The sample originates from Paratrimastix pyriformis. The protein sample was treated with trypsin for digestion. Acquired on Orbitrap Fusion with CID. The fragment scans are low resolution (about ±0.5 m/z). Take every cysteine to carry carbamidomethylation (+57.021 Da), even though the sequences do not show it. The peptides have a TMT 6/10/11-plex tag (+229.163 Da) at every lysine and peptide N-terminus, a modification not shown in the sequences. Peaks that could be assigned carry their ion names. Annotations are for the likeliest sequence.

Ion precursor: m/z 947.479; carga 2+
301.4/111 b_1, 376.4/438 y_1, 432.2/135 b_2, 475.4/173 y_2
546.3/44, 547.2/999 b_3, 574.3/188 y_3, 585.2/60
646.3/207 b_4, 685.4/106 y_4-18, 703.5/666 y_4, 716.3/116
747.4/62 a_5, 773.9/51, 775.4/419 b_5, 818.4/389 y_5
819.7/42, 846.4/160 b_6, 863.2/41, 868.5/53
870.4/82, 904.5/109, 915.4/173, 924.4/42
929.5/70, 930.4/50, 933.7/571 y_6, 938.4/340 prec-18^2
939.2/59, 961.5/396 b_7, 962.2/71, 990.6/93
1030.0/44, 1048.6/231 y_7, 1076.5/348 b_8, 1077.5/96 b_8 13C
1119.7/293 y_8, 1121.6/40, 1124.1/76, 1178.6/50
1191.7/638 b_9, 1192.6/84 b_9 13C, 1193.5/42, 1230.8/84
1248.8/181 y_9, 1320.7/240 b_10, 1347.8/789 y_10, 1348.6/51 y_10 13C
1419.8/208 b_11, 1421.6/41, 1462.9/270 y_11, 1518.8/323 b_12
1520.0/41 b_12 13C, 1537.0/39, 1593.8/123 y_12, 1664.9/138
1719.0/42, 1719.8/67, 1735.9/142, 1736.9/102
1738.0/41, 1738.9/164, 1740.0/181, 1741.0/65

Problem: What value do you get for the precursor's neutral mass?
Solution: First m/z − 1.00728, then × 2: 1892.943 Da.

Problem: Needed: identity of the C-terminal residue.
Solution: K = lysine.

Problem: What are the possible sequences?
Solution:
- AMDVEADDDEVVK (0.99)